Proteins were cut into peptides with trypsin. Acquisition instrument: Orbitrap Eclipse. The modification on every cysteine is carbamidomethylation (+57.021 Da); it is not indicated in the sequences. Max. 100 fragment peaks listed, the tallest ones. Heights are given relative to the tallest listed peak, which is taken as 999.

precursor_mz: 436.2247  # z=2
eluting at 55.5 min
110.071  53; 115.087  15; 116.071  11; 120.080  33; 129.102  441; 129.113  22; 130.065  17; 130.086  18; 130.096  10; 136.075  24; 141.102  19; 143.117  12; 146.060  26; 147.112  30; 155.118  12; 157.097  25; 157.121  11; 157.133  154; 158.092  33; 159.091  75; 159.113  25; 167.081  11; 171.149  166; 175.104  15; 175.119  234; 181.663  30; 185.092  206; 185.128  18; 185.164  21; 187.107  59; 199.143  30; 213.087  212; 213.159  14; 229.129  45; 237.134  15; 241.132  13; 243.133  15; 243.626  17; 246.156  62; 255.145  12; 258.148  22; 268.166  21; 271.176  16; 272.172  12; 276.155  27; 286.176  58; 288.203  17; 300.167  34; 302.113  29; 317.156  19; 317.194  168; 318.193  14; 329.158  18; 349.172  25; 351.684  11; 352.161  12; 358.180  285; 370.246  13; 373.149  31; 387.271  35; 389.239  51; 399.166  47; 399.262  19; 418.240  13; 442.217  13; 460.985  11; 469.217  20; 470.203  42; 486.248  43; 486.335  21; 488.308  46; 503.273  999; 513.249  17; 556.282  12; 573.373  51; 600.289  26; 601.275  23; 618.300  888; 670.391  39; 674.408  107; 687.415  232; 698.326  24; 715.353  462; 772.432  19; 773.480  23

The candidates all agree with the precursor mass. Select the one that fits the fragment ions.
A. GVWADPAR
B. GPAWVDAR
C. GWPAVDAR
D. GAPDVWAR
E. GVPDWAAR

GVPDWAAR, listed as E.

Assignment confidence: secure, 99%
Annotated peaks:
- y4, 503.273
- y5, 618.300
- y6, 715.353
- a2, 129.102
- y6²⁺, 358.180
- y1, 175.119
- int PD, 213.087
- int PD-CO, 185.092
- y3, 317.194
- imm. W, 159.091
- y2, 246.156
- int PDW, 399.166
- y2-NH3, 229.129
- y4-NH3, 486.248
- int PDWA, 470.203
- y3-NH3, 300.167
- y1-NH3, 158.092
- int DWA, 373.149
- int DW, 302.113
- y5-H2O, 600.289
- y6-H2O²⁺, 349.172
- b2, 157.097
- y6-NH3, 698.326
- y5-NH3, 601.275
- imm. R, 129.113
- int WAA, 329.158
- y4-NH3²⁺, 243.626
Probably mixed in: VVSVVLEK, charge 2, m/z 436.78; its peaks: y1 147.112, b2 199.143, y2 276.155, b3 286.176, y3 389.239, y4 488.308, y6 674.408, y7 773.480